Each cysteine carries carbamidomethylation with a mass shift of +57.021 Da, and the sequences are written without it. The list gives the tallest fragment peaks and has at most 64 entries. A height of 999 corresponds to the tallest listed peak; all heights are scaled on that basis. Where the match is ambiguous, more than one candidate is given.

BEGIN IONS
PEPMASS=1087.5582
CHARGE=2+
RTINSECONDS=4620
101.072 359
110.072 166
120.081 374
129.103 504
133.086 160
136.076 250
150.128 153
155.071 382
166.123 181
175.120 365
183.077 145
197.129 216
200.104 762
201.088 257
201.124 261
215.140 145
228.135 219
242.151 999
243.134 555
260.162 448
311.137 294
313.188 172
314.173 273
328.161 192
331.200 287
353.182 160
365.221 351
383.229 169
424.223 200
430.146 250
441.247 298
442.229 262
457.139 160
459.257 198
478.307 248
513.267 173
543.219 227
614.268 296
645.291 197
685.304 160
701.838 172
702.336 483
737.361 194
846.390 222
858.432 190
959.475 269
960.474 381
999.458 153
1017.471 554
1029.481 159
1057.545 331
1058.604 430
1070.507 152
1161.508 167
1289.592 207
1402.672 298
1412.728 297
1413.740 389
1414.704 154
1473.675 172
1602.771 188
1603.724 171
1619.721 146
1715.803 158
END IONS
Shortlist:
- KLEGDSTDLSDQIAELQAQI, secure
Error: +12.3 ppm | Intensity explained: 35% | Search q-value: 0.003 | Neutral mass: 2173.102 Da | Order taken from the database: K1-D8, S10-Q12, Q19-I20
Assignments: 260.16: y_2; 331.20: y_3; 459.26: y_4; 846.39: b_8; 959.48: b_9; 1289.59: b_12; 645.29: b_12 2+; 1402.67: b_13; 701.84: b_13 2+; 737.36: b_14 2+; 1602.77: b_15; 858.43: b_16 2+; 242.15: y_2-H2O; 243.13: y_2-NH3; 313.19: y_3-H2O; 314.17: y_3-NH3; 441.25: y_4-H2O; 442.23: y_4-NH3; 1029.48: b_10-NH3; 328.16: QAQ internal; 101.07: imm(Q)

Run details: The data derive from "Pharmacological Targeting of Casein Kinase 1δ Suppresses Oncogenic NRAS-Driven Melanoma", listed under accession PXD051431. Species of origin: Homo sapiens. Sample details: strain: SK-MEL-103; material: cells; treatment: bait: FLAG-S-NRAS Q61R; extract: tandem affinity purification (anti-FLAG then S-protein). Enzymatic digestion was performed using trypsin. Spectra from Q Exactive, fragmentation method HCD.